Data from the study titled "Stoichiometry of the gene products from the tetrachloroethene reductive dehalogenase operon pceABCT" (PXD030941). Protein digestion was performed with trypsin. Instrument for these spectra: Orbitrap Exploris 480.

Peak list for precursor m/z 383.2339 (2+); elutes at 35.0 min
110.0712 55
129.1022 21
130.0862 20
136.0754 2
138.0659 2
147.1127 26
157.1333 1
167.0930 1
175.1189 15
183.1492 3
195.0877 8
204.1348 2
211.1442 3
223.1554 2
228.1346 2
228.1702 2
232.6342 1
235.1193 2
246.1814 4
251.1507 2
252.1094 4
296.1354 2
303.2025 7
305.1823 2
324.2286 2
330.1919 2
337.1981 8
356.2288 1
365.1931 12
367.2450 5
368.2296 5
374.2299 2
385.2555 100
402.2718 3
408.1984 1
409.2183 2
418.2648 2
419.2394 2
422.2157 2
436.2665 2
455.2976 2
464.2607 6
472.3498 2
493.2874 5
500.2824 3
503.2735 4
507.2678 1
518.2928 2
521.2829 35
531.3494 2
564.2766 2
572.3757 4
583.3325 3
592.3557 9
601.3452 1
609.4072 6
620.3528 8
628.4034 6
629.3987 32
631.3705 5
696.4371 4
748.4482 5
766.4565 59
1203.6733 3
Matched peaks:
110.07 H immonium
129.10 y1-H2O
130.09 y1-NH3
147.11 y1
204.13 y2
235.12 b2
305.18 y3
324.23 internal PLL
330.19 b3-H2O
374.23 precursor-H2O++
418.26 y4
531.35 y5
601.35 b6-H2O
628.40 y6
Possible identities:
  HPLLTGK 0.99
PTMs: none | Molecular formula: C35H60N10O9 | Backbone bonds with an ion: 6 of 6 | Measured neutral mass: 764.453 Da
Likely also present: HGGIVGVK, charge 2, m/z 383.73; its peaks: b2 195.09, y2 246.18, b3 252.11, y3 303.20, b4 365.19, y4 402.27, b5 464.26, b6 521.28, y6 572.38, b7 620.35, y7 629.40